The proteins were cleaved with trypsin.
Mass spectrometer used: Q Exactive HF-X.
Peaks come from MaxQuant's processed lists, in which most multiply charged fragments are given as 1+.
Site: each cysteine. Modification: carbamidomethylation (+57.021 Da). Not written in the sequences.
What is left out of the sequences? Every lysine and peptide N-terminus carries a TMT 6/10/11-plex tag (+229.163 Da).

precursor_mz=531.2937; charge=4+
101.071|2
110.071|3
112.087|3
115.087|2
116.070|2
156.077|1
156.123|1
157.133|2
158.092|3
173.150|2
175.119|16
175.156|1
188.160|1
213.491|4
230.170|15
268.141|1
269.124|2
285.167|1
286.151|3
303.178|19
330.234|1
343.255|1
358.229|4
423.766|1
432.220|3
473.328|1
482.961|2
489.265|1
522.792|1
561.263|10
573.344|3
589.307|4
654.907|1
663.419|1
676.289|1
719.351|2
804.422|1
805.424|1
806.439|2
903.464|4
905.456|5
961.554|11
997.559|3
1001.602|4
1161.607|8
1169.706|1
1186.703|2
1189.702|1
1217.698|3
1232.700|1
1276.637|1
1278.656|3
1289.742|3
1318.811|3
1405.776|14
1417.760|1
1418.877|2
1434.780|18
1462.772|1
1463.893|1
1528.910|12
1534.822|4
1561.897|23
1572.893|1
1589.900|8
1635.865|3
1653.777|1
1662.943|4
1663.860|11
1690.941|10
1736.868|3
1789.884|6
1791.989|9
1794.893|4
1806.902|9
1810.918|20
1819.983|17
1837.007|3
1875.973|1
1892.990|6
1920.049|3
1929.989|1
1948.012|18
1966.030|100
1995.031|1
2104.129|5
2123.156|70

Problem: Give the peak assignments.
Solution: y1 (175.119) | y2 (303.178) | y3 (432.220) | y4 (561.263) | y5 (676.289) | y7 (1161.607) | y8 (1276.637) | b1 (358.229) | b2 (489.265) | b3^2 (423.766) | b4 (961.554) | b5 (1318.811) | b6^3 (482.961) | b7 (1561.897) | b8 (1690.941) | b9 (1819.983) | y1-NH3 (158.092) | y2-H2O (285.167) | y2-NH3 (286.151) | a1 (330.234) | a8 (1662.943) | a9 (1791.989) | Q immonium (101.071) | R-NH3 immonium (112.087) | whole tag (230.170)

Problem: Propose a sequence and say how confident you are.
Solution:
  QMKDKQDEEQR	99%

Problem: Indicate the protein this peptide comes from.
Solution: Calreticulin (CALR, P27797), residues 356 to 366.